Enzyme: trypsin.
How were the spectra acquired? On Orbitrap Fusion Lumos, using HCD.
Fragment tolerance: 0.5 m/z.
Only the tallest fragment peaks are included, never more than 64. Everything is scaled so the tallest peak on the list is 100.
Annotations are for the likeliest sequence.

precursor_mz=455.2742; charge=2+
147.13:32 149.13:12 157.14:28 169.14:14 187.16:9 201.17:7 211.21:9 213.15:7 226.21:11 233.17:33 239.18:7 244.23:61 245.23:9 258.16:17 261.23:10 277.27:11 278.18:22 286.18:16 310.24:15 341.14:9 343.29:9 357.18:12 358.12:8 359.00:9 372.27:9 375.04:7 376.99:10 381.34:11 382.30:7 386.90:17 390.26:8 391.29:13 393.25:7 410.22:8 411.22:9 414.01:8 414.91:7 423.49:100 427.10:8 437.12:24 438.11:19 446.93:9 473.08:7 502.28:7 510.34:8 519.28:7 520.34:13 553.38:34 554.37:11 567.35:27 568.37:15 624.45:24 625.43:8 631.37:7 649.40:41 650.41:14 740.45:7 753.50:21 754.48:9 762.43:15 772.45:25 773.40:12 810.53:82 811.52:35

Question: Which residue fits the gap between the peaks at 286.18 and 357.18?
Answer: The gap is 71.00, which matches alanine (A), residue mass 71.04.

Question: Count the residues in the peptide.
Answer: Its length is 9 residues.

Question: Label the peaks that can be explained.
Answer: [(147.13, "y1"), (244.23, "y2"), (343.29, "y3"), (553.38, "y5"), (277.27, "y5 2+"), (624.45, "y6"), (753.50, "y7"), (810.53, "y8"), (157.14, "b2"), (286.18, "b3"), (357.18, "b4"), (567.35, "b6"), (226.21, "y2-H2O"), (258.16, "a3"), (554.37, "y5 isotope"), (625.43, "y6 isotope"), (754.48, "y7 isotope"), (811.52, "y8 isotope")]

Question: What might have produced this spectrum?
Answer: VGEAPLVPK
ID confidence: 99%

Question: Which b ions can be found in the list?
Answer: b2, b3, b4 and b6.

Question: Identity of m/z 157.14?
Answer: It is b2 at m/z 157.14: the first 2 residues (VG), charge 1+.

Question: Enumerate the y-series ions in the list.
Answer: y1, y2, y3, y5, y6, y7 and y8.